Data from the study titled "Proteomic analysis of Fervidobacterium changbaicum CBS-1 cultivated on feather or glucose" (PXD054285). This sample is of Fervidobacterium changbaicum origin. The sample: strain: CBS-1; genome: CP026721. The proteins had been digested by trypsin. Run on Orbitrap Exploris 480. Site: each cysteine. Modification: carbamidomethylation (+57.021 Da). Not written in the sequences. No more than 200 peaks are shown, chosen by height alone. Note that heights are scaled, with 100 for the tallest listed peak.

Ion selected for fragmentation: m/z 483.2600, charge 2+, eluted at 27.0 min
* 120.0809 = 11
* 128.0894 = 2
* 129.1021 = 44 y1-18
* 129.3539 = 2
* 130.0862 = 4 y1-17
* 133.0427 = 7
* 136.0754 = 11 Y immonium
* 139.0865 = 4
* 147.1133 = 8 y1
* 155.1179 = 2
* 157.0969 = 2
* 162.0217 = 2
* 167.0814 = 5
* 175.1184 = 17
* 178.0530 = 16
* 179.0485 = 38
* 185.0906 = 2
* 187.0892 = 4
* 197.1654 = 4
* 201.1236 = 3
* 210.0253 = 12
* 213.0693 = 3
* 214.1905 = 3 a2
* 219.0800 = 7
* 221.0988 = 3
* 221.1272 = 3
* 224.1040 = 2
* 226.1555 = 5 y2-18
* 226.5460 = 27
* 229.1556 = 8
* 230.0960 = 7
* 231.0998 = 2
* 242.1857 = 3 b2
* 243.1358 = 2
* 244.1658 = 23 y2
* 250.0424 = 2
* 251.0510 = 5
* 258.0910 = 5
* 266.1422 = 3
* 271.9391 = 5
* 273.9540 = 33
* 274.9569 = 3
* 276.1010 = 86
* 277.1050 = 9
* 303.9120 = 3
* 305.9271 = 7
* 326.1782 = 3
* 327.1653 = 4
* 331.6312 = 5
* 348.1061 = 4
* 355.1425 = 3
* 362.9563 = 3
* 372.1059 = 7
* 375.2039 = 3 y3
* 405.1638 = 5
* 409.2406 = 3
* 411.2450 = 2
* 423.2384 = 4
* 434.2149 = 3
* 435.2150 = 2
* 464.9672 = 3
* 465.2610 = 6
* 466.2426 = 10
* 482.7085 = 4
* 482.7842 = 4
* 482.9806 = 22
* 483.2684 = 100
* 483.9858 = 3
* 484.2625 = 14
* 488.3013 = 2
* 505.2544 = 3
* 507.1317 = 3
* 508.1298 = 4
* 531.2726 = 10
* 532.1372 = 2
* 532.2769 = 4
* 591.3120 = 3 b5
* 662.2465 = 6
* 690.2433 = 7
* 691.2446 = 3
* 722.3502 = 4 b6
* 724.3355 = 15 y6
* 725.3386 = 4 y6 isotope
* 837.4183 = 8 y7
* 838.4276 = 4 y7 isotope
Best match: KLGYEMPK
Confidence: 90%
Next best: none
Formula: C44H72N10O12S
Error: +0.3 ppm
Share of listed intensity explained: 19%
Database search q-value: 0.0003
Order taken from the database: G3-E5